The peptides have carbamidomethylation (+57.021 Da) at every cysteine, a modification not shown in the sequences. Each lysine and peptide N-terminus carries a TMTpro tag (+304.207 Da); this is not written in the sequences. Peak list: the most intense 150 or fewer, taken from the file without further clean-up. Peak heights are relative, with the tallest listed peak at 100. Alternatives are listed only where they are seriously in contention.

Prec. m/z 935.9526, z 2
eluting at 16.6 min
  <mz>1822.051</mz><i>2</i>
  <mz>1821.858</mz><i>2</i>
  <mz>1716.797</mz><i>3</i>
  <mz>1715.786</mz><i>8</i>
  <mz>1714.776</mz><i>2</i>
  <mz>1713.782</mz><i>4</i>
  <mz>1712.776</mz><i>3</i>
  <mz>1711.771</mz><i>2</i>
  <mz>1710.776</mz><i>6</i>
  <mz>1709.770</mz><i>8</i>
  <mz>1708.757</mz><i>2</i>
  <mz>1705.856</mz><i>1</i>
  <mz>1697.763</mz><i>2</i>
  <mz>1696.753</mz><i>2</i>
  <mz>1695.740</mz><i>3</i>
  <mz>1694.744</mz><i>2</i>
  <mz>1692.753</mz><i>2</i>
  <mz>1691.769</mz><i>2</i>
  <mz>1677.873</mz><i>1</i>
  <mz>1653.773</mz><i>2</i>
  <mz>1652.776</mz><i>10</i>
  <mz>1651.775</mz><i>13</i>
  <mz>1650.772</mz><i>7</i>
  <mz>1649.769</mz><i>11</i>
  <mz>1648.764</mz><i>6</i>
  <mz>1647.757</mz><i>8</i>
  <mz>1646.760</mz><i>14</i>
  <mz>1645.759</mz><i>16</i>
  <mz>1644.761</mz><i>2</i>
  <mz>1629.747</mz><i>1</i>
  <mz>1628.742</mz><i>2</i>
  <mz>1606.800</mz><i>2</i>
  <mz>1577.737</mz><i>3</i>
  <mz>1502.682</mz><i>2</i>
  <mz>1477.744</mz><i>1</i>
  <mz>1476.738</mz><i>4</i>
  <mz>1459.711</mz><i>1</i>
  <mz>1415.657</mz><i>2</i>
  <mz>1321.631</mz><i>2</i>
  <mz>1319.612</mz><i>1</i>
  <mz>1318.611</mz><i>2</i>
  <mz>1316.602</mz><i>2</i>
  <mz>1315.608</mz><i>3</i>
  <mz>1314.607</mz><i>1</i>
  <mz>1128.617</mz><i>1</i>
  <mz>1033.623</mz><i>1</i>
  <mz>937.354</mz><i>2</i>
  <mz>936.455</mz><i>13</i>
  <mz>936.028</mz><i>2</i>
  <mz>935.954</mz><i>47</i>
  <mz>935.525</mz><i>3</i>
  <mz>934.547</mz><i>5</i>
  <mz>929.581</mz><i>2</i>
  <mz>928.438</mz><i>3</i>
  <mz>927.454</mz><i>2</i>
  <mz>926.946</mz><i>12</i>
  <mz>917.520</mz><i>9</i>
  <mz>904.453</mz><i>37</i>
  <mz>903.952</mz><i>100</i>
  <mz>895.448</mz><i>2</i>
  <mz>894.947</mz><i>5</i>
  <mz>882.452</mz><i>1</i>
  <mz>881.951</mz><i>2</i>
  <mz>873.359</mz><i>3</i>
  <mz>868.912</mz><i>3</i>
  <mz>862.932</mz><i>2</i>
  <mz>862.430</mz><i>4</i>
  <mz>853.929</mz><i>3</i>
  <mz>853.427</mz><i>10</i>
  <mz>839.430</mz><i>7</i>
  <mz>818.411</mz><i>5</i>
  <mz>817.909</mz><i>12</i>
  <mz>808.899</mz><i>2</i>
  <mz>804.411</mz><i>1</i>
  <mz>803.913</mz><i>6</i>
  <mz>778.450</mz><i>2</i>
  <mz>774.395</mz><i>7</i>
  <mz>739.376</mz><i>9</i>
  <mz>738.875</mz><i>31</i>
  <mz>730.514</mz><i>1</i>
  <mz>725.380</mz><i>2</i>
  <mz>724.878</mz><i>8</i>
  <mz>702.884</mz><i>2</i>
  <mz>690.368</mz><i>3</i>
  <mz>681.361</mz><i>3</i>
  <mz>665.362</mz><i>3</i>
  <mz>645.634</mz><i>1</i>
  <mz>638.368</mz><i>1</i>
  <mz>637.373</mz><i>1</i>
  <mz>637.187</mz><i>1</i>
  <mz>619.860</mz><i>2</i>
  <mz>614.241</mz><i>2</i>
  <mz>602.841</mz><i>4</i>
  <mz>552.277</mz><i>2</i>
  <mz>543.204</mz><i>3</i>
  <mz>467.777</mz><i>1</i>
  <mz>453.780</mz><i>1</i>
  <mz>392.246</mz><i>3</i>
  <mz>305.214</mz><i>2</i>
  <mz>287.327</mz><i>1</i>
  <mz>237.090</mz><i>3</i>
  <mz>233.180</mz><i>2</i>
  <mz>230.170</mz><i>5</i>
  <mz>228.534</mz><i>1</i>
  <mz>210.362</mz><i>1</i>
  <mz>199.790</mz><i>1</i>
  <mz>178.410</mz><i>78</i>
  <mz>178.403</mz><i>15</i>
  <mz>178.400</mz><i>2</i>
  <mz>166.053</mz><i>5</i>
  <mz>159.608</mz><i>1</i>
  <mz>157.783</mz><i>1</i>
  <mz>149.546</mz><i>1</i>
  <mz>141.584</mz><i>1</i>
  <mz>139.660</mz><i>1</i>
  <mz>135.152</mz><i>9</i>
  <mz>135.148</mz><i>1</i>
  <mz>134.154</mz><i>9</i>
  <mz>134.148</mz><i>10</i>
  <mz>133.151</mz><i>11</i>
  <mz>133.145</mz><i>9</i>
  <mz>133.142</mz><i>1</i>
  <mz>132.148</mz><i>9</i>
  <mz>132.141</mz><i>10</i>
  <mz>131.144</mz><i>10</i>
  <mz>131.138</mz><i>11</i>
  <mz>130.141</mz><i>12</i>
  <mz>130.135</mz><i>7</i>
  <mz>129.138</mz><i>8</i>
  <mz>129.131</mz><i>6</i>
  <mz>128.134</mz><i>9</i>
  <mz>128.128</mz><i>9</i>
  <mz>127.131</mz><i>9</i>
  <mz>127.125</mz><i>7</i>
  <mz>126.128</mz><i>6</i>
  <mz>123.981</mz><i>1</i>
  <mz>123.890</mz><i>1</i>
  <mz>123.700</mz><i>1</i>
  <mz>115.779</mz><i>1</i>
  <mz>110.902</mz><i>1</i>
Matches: {"SCILRPGGSEDASAM[Oxidation]": 0.99}
Elemental formula: C69[13C]7H128N20[15N]2O28S2
Theoretical neutral mass: 1869.8885 Da
Precursor error: +1.1 ppm
Share of listed intensity explained: 58%
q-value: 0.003
From protein: Thimet oligopeptidase (THOP1, P52888)
Protein's organism: Homo sapiens
Neutral mass: 1869.891 Da
Cleavage: one end was not made by the enzyme
Residues whose order the peaks leave open: R5-E10
Fragment annotation: 126.128 = reporter ion, 127.125 = reporter ion, 127.131 = reporter ion, 128.128 = reporter ion, 128.134 = reporter ion, 129.131 = reporter ion, 129.138 = reporter ion, 130.135 = reporter ion, 130.141 = reporter ion, 131.138 = reporter ion, 131.144 = reporter ion, 132.141 = reporter ion, 132.148 = reporter ion, 133.142 = reporter ion, 133.145 = reporter ion, 133.151 = reporter ion, 134.148 = reporter ion, 134.154 = reporter ion, 135.148 = reporter ion, 135.152 = reporter ion, 166.053 = y1, 237.090 = y2, 305.214 = cleaved tag, 392.246 = b1, 543.204 = PGGSED internal, 552.277 = b2, 665.362 = b3, 681.361 = b10²⁺, 738.875 = b11²⁺, 739.376 = b11²⁺ isotope, 774.395 = b12²⁺, 778.450 = b4, 808.899 = b13-H2O²⁺, 817.909 = b13²⁺, 818.411 = b13²⁺ isotope, 853.427 = b14²⁺, 853.929 = b14²⁺ isotope, 873.359 = y10-CH4SO, 903.952 = precursor-CH4SO²⁺, 904.453 = precursor-CH4SO²⁺ isotope, 917.520 = b5-NH3, 926.946 = precursor-H2O²⁺, 927.454 = precursor-H2O²⁺ isotope, 935.954 = precursor²⁺, 936.455 = precursor²⁺ isotope, 1128.617 = b8-NH3, 1415.657 = y14-CH4SO, 1459.711 = b11-NH3, 1476.738 = b11, 1477.744 = b11 isotope, 1705.856 = b14

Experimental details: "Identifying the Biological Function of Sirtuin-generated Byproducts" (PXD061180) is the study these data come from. Species: Homo sapiens. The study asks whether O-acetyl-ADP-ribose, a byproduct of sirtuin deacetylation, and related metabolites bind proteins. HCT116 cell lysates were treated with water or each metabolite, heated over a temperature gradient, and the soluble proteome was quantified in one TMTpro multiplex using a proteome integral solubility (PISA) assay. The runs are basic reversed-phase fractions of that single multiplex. Recorded for this sample: strain: HCT116; material: cell lysate; extract: soluble fraction after 48-58 °C heat gradient; multiplexed treatments: water control, O-acetyl-ADP-ribose, ADP-ribose, nicotinamide, NAD, AMP (1 mM each). Proteolytic enzyme: trypsin. Acquisition: HCD on Orbitrap Fusion Lumos.